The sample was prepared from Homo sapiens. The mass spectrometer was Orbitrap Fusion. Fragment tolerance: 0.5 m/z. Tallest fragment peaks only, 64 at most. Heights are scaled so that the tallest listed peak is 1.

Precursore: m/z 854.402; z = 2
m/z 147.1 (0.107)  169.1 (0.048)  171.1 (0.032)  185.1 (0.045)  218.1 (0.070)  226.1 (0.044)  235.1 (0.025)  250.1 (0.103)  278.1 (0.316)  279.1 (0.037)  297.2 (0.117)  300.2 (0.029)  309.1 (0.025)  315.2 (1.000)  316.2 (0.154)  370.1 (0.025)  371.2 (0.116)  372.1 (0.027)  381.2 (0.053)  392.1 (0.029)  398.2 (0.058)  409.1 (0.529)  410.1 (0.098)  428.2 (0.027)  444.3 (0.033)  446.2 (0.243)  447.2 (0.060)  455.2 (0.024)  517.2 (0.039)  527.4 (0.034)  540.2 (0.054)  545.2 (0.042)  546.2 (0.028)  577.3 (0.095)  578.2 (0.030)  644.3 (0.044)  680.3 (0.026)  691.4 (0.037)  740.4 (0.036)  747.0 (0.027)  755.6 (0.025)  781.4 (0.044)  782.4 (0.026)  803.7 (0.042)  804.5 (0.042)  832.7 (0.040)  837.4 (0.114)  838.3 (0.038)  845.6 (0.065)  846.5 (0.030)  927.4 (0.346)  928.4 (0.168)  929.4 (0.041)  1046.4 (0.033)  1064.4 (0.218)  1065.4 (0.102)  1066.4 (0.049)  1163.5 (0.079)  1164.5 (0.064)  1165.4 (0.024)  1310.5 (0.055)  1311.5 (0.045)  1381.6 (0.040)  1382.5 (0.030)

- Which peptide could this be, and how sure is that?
  TPQAFVHPSEQDGER(+10)
Assignment confidence: 99%

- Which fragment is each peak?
  y1 185.1, y3 371.2, y8 927.4, y9 1064.4, y10 1163.5, y11 1310.5, y12 1381.6, y12++ 691.4, b4 398.2, b5 545.2, b6 644.3, b7 781.4, y2-NH3 297.2, y9-H2O 1046.4, b3-H2O 309.1, b4-NH3 381.2, b5-H2O 527.4, a2 171.1, a4 370.1, a5 517.2, y3 iso1 372.1, b7 iso1 782.4, y8 iso1 928.4, y9 iso1 1065.4, y10 iso1 1164.5, y11 iso1 1311.5, y12 iso1 1382.5

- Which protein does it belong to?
  tRNA (guanine(6)-N(2))-methyltransferase THUMP3 (THUMPD3, Q9BV44), residues 485 to 499.

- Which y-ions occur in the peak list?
  y1, y3, y8, y9, y10, y11 and y12.

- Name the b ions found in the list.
  b4, b5, b6 and b7.